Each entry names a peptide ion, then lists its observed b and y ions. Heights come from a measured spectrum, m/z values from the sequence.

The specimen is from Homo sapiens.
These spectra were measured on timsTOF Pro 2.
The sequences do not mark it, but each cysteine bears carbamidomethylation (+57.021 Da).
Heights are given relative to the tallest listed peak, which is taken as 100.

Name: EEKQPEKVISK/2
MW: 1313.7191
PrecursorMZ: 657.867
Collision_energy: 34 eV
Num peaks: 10
259.092 21 b2+
347.229 33 y3+
446.297 36 y4+
612.299 23 b5+
741.341 19 b6+
869.436 45 b7+
968.505 70 b8+
1056.641 100 y9+
1168.621 44 b10+
1185.684 3 y10+

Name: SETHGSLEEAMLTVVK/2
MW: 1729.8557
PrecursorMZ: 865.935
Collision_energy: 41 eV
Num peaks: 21
345.250 87 y3+
446.297 99 y4+
455.188 97 b4+
512.210 76 b5+
559.381 100 y5+
599.242 62 b6+
690.422 47 y6+
712.326 74 b7+
761.459 61 y7+
841.369 58 b8+
890.502 73 y8+
970.411 56 b9+
1019.544 58 y9+
1041.448 82 b10+
1172.489 87 b11+
1219.660 61 y11+
1276.682 7 y12+
1285.573 86 b12+
1386.621 85 b13+
1413.741 50 y13+
1485.689 58 b14+

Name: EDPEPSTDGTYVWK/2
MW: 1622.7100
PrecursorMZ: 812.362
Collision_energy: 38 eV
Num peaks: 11
432.261 70 y3+
471.172 72 b4+
595.324 68 y4+
655.257 62 b6+
696.372 49 y5+
753.393 100 y6+
868.420 60 y7+
969.468 54 y8+
1056.500 42 y9+
1153.552 67 y10+
1379.648 56 y12+